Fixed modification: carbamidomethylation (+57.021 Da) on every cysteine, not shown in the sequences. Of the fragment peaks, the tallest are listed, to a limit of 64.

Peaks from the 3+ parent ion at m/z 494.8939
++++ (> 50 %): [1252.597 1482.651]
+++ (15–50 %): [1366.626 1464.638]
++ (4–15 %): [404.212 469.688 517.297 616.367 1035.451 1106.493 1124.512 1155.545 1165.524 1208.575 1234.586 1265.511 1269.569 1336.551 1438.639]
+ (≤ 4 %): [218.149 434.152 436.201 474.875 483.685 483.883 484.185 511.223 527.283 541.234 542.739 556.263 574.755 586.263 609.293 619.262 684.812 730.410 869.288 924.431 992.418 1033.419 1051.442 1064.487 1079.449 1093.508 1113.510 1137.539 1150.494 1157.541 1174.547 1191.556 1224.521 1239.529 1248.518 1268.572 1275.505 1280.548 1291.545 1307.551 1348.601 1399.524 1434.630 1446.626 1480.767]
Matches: none found
Neutral mass: 1481.660 Da

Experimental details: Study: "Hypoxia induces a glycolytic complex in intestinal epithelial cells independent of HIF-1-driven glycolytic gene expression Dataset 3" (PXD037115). The biological material was derived from Homo sapiens. Experimental condition: strain: Caco-2; material: cells. The digesting enzyme was trypsin. The measurements were made on Q Exactive. Note that fragments of known charge are reported as if singly charged.